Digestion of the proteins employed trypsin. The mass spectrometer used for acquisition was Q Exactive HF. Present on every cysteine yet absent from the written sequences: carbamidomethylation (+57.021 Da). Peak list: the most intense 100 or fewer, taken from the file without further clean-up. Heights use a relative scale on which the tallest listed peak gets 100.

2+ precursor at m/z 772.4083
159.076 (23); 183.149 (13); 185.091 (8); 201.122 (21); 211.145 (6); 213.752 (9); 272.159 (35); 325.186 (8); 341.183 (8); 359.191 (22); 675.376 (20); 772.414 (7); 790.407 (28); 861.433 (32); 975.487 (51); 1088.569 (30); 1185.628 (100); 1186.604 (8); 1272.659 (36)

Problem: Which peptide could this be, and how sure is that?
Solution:
* SALSPLNADATQLSR | near certain

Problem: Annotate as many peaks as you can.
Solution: 675.376 y6, 790.407 y7, 861.433 y8, 975.487 y9, 1088.569 y10, 1185.628 y11, 1272.659 y12, 159.076 b2, 272.159 b3, 359.191 b4, 341.183 b4-H2O, 183.149 internal PL-CO, 185.091 internal SP, 201.122 internal LS, 211.145 internal PL, 325.186 internal PLN

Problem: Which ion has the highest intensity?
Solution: m/z 1185.628: y11, the last 11 residues (PLNADATQLSR), charge 1+.

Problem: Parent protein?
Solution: Septation protein SepH (sepH, A0ACD4BB07, Microbacterium maritypicum), residues 169 to 183; number of other genes with the same peptide: 2.

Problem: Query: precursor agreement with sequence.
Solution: Theory gives m/z 772.4074; the error is then +1.2 ppm.

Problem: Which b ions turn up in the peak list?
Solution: b2, b3 and b4.